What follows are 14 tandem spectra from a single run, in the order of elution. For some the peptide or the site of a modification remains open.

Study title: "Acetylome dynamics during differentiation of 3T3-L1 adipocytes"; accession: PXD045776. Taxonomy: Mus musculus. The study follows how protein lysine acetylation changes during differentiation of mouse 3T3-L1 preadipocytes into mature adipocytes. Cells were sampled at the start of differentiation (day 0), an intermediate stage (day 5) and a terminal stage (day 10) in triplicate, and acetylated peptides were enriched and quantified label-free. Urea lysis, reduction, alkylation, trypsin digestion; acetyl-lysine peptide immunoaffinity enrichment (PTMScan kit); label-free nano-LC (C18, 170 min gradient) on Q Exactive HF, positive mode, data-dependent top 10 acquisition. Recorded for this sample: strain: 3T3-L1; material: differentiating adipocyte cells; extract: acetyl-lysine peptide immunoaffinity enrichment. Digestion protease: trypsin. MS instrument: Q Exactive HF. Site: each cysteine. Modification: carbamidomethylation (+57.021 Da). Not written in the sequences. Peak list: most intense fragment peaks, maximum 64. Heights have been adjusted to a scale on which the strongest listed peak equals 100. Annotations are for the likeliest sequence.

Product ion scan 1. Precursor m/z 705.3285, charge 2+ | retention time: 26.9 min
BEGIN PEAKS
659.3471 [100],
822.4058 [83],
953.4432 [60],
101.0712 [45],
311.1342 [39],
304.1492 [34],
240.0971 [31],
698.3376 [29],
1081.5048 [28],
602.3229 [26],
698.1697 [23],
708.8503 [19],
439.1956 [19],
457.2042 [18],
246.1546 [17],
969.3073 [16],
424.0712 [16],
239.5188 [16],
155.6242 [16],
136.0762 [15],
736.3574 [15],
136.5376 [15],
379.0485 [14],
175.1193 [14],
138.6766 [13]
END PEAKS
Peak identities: y1 +R 175.1193; y2 +A 246.1546; y5 +GK[+42.0106]E 602.3229; y6 +G 659.3471; y7 +Y 822.4058; y8 +M 953.4432; y9 +Q 1081.5048; b4 457.2042; b3-H2O 311.1342; b4-H2O 439.1956; imm Q 101.0712; imm Y 136.0762
Likeliest peptide: EAQQMYGGK[+42.0106]EAR
Confidence in the match: 0.99

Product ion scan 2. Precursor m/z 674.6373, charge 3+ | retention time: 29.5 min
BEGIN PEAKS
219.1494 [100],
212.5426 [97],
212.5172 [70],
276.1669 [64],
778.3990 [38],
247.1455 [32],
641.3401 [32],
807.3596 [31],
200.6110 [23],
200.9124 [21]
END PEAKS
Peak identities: y2 +TR 276.1669; y5 +HVE 641.3401; y6 +H 778.3990; b2 +FV 247.1455; a2 219.1494
Likeliest peptide: FVYTCNECK[+42.0106]HHVETR
Confidence in the match: 0.90

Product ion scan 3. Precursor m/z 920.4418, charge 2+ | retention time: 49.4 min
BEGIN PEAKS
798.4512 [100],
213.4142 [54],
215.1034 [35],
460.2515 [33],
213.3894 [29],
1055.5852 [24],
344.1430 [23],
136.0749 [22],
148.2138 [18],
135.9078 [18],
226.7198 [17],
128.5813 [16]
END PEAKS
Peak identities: y4 460.2515; y7 +PIQ 798.4512; y9 +SK[+42.0106] 1055.5852; b2 +VD 215.1034; b3 +E 344.1430; imm Y 136.0749
Likeliest peptide: VDEYDYSK[+42.0106]PIQGQQK
Confidence in the match: 0.90

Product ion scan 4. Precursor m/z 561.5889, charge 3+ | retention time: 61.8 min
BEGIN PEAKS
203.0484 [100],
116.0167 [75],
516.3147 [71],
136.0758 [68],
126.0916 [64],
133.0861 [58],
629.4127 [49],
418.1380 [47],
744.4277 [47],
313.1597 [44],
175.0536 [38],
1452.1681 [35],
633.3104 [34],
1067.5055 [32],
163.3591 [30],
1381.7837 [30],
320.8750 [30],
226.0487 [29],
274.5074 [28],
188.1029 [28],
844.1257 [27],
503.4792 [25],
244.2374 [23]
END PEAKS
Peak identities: y5 516.3147; y7 +DL 744.4277; y9 +YC 1067.5055; y11++ +PT 633.3104; b1 +[+42.0106]-C 203.0484; b3 +NT 418.1380; a1 175.0536; imm K(ac)-NH3 126.0916; imm Y 136.0758
Likeliest peptide: [+42.0106]-CNTPTYCDLGK[+42.0106]AAK
Confidence in the match: 0.70
Runners-up: [+42.0106]-CNTPTYCDLGKAAK[+42.0106] (0.20)
Too few site-determining ions to place the modification firmly.

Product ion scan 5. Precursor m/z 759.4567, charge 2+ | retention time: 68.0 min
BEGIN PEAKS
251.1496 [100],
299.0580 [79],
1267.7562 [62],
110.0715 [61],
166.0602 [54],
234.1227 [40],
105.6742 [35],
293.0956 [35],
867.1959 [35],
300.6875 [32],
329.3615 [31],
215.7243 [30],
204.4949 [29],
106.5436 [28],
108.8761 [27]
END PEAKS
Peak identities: y11 1267.7562; b2 +HL 251.1496; imm H 110.0715
Likeliest peptide: HLVK[+42.0106]KPSRIQGGR
Confidence in the match: 0.35
Runners-up: HLVKK[+42.0106]PSRIQGGR (0.20)
Too few site-determining ions to place the modification firmly.

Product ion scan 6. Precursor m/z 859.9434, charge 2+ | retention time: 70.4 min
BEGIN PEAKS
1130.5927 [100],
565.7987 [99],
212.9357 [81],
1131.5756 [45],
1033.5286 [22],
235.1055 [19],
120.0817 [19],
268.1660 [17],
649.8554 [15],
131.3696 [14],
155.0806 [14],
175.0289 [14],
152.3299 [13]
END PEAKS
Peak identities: y9 1033.5286; y10 +P 1130.5927; y10++ 565.7987; b2 +SF 235.1055; int PG 155.0806; int PGL 268.1660; imm F 120.0817
Likeliest peptide: SFSPGLPPQSCSLTLK
Confidence in the match: 0.60

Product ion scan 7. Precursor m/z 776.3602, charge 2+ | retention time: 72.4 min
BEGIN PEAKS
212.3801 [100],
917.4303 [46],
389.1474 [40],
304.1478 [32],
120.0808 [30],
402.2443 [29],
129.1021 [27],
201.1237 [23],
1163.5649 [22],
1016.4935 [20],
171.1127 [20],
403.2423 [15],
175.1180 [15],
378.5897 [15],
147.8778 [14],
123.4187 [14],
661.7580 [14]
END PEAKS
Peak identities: y1 +R 175.1180; y3 +GK[+42.0106] 402.2443; y8 917.4303; y9 +V 1016.4935; y10 +F 1163.5649; b3 +DLC 389.1474; a2 201.1237; imm F 120.0808
Likeliest peptide: DLCFVGEDVDGK[+42.0106]R
Confidence in the match: 0.90

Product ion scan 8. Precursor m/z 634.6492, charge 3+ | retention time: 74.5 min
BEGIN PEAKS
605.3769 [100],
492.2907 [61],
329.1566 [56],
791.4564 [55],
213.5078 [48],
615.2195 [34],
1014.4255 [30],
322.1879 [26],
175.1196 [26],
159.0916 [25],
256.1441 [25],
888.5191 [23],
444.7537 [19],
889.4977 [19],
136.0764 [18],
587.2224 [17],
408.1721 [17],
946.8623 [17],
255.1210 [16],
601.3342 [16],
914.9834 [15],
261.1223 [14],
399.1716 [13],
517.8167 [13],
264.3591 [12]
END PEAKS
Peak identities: y1 +R 175.1196; y2 +F 322.1879; y3 +K[+42.0106] 492.2907; y4 +L 605.3769; y5 +W 791.4564; y6 +P 888.5191; y6++ 444.7537; b5 615.2195; b7++ +IS 408.1721; b10 +AAG 1014.4255; b7-H2O++ 399.1716; a5 587.2224; imm W 159.0916
Likeliest peptide: CTTDHISAAGPWLK[+42.0106]FR
Confidence in the match: 0.99

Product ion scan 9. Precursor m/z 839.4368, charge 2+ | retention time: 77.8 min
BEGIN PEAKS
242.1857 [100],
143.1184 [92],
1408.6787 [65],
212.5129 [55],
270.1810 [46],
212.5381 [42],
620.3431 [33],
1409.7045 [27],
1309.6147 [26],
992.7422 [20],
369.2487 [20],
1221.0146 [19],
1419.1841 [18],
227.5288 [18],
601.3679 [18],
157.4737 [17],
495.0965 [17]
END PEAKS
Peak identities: y11 1309.6147; y12 +V 1408.6787; b2 +VK[+42.0106] 270.1810; b3 +V 369.2487; a2 242.1857; imm K(ac) 143.1184
Likeliest peptide: VK[+42.0106]VEKSEMEMAKAR
Confidence in the match: 0.60

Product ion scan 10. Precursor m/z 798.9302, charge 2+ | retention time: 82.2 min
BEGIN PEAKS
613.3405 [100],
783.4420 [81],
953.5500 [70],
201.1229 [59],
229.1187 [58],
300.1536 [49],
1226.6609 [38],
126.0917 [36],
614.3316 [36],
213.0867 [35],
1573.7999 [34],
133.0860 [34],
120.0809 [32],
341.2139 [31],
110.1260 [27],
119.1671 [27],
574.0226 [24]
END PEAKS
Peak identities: y5 613.3405; y7 +GL 783.4420; y8 +K[+42.0106] 953.5500; y10 +CI 1226.6609; b2 +DL 229.1187; b3 +A 300.1536; a2 201.1229; imm K(ac)-NH3 126.0917
Likeliest peptide: DLAACIK[+42.0106]GLPNVQR
Confidence in the match: 0.90

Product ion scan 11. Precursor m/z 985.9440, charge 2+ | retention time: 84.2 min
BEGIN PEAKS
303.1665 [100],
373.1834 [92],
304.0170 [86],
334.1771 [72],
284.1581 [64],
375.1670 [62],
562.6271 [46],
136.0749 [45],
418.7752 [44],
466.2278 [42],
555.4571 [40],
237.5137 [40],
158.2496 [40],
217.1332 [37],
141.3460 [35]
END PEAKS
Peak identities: y2 +K[+42.0106]N 303.1665; y3 +Y 466.2278; b3 +TCL 375.1670; imm Y 136.0749
Likeliest peptide: TCLLNETGDEPFQYK[+42.0106]N
Confidence in the match: 0.60

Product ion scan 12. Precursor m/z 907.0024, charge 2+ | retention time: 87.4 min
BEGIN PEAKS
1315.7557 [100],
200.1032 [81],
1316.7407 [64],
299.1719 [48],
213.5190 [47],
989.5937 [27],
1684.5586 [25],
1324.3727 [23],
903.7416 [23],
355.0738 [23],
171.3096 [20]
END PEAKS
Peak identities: y12 1315.7557; b2 +AQ 200.1032; b3 +V 299.1719
Likeliest peptide: AQVAQPGGDTIFGK[+42.0106]IIR
Confidence in the match: 0.60

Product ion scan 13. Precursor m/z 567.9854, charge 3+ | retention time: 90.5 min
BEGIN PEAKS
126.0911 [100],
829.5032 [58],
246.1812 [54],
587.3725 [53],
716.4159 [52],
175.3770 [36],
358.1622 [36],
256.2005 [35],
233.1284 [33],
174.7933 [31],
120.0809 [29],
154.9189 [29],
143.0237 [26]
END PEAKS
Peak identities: y2 +VK 246.1812; y5 +DLI 587.3725; y6 +E 716.4159; y7 +L 829.5032; int LED 358.1622; imm K(ac)-NH3 126.0911
Likeliest peptide: GATPYGGVK[+42.0106]LEDLIVK
Confidence in the match: 0.90

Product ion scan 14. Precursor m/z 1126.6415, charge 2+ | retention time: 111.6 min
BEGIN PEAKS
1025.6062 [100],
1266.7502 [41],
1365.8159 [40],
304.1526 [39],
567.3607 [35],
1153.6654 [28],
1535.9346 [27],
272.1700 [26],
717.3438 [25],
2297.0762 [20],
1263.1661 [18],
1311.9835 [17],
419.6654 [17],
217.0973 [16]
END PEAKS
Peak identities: y2 +PR 272.1700; y5 +PVV 567.3607; y9 1025.6062; y10 +Q 1153.6654; y11 +L 1266.7502; y12 +V 1365.8159; y13 +K[+42.0106] 1535.9346; b6 717.3438
Likeliest peptide: LLM[+15.9949]DDLK[+42.0106]VLQPTIFPVVPR
Confidence in the match: 0.90